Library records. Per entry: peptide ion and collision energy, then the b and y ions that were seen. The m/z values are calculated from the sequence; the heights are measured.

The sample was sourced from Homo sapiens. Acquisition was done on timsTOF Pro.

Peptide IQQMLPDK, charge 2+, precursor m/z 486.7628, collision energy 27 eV
242.150 36 (b2)
262.140 50 (y2)
359.193 100 (y3)
370.208 36 (b3)
472.277 31 (y4)
501.249 33 (b4)
603.317 41 (y5)
614.333 29 (b5)
731.376 61 (y6)
826.413 4 (b7)
859.434 26 (y7)

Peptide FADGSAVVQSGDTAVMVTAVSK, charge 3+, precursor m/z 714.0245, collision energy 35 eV
234.145 40 (y2)
333.213 32 (y3)
404.250 30 (y4)
478.193 33 (b5)
505.298 42 (y5)
549.230 24 (b6)
561.297 30 (y11++)
604.366 100 (y6)
648.299 44 (b7)
697.353 48 (y14++)
735.407 61 (y7)
747.367 44 (b8)
834.475 48 (y8)
875.426 22 (b9)
905.512 26 (y9)
1006.560 6 (y10)
1134.506 45 (b12)
1178.609 10 (y12)
1265.641 5 (y13)

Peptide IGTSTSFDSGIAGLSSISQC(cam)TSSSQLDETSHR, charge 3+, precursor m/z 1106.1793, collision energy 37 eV
359.193 59 (b4)
460.240 70 (b5)
547.272 35 (b6)
629.300 13 (y5)
694.341 38 (b7)
744.327 30 (y6)
809.368 40 (b8)
961.929 100 (y17++)
985.470 34 (y8)
1005.445 42 (y18++)
1090.498 69 (y20++)
1126.016 30 (y21++)
1137.542 24 (b12)
1182.558 40 (y22++)
1347.614 67 (y12)
1385.633 49 (y26++)